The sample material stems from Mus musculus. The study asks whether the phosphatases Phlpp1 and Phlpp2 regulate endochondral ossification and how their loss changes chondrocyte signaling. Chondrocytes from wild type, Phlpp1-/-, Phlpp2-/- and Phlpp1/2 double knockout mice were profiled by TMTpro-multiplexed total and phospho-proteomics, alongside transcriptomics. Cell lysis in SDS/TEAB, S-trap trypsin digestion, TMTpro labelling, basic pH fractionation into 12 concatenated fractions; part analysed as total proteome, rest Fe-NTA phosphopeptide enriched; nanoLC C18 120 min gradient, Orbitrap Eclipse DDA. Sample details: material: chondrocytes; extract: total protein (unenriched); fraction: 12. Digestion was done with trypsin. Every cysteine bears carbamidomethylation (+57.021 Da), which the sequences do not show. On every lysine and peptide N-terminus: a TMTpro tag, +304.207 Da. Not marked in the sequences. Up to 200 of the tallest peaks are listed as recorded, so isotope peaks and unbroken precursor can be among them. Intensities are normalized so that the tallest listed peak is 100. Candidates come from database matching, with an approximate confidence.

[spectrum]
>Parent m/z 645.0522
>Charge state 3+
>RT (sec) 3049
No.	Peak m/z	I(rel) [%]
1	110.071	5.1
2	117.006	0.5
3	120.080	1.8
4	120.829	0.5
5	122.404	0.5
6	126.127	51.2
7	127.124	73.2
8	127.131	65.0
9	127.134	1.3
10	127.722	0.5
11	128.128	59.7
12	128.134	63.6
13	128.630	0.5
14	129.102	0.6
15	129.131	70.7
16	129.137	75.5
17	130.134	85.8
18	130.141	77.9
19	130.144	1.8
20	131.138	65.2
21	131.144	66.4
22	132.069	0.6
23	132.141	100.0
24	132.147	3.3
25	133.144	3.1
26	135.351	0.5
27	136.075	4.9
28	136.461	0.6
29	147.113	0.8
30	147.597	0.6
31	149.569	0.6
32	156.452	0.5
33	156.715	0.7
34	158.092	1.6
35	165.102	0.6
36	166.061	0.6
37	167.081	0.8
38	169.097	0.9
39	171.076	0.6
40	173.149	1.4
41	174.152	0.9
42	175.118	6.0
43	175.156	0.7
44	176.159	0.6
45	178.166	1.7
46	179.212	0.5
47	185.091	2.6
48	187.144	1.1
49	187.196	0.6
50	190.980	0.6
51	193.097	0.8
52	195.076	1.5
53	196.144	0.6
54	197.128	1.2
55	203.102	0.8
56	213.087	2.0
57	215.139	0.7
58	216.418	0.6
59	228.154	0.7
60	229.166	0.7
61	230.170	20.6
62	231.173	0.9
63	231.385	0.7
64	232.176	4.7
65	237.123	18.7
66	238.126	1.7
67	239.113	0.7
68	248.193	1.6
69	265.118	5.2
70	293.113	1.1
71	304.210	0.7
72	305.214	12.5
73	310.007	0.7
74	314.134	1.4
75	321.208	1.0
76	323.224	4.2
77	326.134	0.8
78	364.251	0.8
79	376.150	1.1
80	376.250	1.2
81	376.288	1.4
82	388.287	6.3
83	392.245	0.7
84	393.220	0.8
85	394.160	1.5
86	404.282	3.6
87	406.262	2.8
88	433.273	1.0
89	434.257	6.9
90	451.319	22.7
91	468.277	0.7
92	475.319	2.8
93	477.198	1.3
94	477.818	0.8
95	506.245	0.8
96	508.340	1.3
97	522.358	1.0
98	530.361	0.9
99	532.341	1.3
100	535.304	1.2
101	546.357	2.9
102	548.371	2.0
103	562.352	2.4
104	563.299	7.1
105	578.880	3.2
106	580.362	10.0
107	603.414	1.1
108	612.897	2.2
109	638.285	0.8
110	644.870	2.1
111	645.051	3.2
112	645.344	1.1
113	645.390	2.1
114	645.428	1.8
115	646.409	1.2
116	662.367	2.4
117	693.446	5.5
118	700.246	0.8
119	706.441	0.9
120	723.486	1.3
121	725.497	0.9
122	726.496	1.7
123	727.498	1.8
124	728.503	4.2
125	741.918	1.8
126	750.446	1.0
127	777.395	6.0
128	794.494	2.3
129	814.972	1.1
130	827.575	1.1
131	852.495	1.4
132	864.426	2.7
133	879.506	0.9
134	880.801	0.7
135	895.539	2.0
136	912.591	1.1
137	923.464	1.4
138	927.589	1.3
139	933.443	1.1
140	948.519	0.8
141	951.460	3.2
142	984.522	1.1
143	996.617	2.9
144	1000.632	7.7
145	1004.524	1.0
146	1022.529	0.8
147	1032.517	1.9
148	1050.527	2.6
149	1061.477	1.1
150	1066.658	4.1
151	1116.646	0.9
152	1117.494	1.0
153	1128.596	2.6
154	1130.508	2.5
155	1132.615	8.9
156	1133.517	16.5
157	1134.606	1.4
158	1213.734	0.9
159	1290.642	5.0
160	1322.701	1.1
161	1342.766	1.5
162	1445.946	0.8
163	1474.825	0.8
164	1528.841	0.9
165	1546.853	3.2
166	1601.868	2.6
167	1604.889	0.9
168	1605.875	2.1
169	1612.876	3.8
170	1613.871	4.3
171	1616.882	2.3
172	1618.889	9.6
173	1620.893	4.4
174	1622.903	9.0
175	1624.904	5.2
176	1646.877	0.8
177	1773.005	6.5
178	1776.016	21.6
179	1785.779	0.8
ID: EEVDSSVKK [confident]
Calculated monoisotopic mass: 1932.1349 Da; Precursor error: -0.1 ppm; Bond coverage: 8 of 8; Protein match: SPATS2-like protein (Spats2l, Q91WJ7); Location: 244-252; Species: Mus musculus; Order not shown by the fragments: none
Explained peaks: reporter (132.141); reporter (130.134); reporter (130.141); reporter (129.137); reporter (127.124); reporter (129.131); reporter (131.144); reporter (131.138); reporter (127.131); reporter (128.134); reporter (128.128); reporter (126.127); y1+ (451.319); intact tag (305.214); b2+ (563.299); b1+ (434.257); b4+ (777.395); reporter (132.147); y5++ (578.880); precursor+++ (645.051); b6+ (951.460); reporter (133.144); a1+ (406.262); b5+ (864.426); b7+ (1050.527); b3+ (662.367); precursor+++ iso1 (645.390); b7-H2O+ (1032.517); reporter (130.144); b8++ (741.918); a6+ (923.464); reporter (127.134); a2+ (535.304); b6-H2O+ (933.443); y8++ (750.446); a7+ (1022.529)